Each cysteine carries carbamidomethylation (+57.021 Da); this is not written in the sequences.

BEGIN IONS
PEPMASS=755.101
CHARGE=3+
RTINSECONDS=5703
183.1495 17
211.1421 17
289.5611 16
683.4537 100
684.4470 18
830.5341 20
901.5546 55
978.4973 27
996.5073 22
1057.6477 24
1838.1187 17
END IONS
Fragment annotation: 183.1495 is LP-CO internal, 211.1421 is LP internal, 683.4537 is y6, 830.5341 is y7, 901.5546 is y8, 978.4973 is b9-H2O, 996.5073 is b9, 1057.6477 is y10
Peptide: TLDVHESTLPLGVAFPAIVKR (90%)
Modifications: none; Molecular formula: C104H171N27O29; Calculated monoisotopic mass: 2262.2736 Da; Intensity explained: 85%; Bonds covered: 5 of 20; Precursor neutral mass: 2262.281 Da

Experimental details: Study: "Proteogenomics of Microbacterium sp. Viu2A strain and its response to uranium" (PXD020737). The sample was sourced from Microbacterium sp. Sample details: strain: Viu2A. Proteins were cut into peptides with trypsin. For these measurements the instrument was Q Exactive HF.